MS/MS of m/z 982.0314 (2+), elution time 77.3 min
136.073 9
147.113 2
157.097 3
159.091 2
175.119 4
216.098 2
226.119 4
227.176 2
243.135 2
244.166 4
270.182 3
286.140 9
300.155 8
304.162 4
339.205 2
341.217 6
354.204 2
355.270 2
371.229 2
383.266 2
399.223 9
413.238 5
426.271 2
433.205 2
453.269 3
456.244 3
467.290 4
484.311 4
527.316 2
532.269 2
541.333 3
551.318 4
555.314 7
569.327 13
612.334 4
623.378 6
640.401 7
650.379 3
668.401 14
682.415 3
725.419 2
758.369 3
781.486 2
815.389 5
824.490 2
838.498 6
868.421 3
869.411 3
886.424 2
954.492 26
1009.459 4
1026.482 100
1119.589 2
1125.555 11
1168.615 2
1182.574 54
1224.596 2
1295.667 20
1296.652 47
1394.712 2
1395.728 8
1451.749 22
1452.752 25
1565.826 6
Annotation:
- y1, 175.119
- y2, 304.162
- y3, 433.205
- y4, 532.269
- y6, 758.369
- y7, 815.389
- y9, 1026.482
- y10, 1125.555
- y11, 1182.574
- y12, 1295.667
- y14, 1451.749
- b2, 157.097
- b3, 286.140
- b4, 399.223
- b6, 569.327
- b7, 668.401
- b8, 781.486
- b9, 838.498
- y9-NH3, 1009.459
- b6-H2O, 551.318
- a4, 371.229
- a6, 541.333
- a7, 640.401
- int. LL, 227.176
- int. EL, 243.135
- int. LGV, 270.182
- int. GEL, 300.155
- int. LLGV, 383.266
- int. GELL, 413.238
- y14 iso1, 1452.752
Sequence: VGELLGVIGVPNGPEVEER
Reliability: 99%
Other possibilities: none close
Molecular formula: C86H143N23O29
Cleavages seen: 15 of 18
Organism: Sordaria macrospora
Precursor neutral mass: 1962.048 Da

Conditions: The sample under study is from Sordaria macrospora. Conditions of this sample: strain: R19027 (wild type); genotype: wild type; genome: PRJNA391581; material: mycelium; time: 7 days; medium: BMM liquid medium; method: trypsin digestion, pH 8. Protease for the digest: trypsin.